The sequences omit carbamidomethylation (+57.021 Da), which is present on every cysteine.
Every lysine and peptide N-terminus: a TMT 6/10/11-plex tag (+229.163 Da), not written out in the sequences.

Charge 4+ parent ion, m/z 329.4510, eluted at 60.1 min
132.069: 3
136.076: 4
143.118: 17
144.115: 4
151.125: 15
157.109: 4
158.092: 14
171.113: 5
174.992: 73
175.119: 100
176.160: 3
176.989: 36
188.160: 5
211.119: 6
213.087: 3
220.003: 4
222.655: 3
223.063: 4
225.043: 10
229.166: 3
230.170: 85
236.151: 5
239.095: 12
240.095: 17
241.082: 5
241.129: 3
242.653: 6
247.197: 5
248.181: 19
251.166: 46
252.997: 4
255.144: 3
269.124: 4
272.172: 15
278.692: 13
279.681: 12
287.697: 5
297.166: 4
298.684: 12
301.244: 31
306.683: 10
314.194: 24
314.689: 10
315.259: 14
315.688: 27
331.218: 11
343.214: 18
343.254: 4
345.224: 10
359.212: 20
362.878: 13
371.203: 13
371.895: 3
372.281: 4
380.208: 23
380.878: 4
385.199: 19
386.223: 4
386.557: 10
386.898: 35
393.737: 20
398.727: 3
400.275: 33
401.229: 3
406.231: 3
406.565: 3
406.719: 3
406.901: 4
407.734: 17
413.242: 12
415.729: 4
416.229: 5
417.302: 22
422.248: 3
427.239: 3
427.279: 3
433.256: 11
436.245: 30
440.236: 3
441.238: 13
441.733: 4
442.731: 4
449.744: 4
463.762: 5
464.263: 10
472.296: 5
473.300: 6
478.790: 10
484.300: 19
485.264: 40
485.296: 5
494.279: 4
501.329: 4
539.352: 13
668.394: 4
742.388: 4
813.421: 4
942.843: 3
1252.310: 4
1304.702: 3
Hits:
1. VAREEGLRR 0.99
Precursor mass error: +1.4 ppm; Intensity explained: 51%; Backbone bonds with an ion: 7 of 8; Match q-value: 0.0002; Protein match: Mitochondrial dicarboxylate carrier (SLC25A10, Q9UBX3); Location: 151-159; Organism: Homo sapiens; Observed mass: 1313.775 Da
Ions assigned: {"GL-CO internal": 143.118, "y1-H2O+": 157.109, "y1-NH3+": 158.092, "GL internal": 171.113, "y1+": 175.119, "y3++": 222.655, "intact tag": 230.170, "y4-NH3++": 242.653, "y4++": 251.166, "b3++": 278.692, "a1+": 301.244, "y5-H2O++": 306.683, "y2-NH3+": 314.194, "y5++": 315.688, "y2+": 331.218, "b4++": 343.214, "y6-H2O++": 371.203, "a2+": 372.281, "y6++": 380.208, "b5-H2O++": 398.727, "b2+": 400.275, "b5++": 407.734, "b6-H2O++": 427.239, "y3-NH3+": 427.279, "b6++": 436.245, "y7-NH3++": 449.744, "y4-NH3+": 484.300, "y8-NH3++": 485.264, "y4+": 501.329, "b3-NH3+": 539.352, "b4-NH3+": 668.394, "y6-NH3+": 742.388}

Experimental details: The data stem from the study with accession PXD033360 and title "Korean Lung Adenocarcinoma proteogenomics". The biological material was derived from Homo sapiens. Sample details: material: lung tissue; clinical group: never-smoker lung adenocarcinoma without EGFR or ALK alteration; extract: tryptic peptides, high-pH reversed-phase fraction, global proteome; fraction: 4. The digest was prepared with trypsin. MS/MS on Q Exactive, fragmentation by HCD.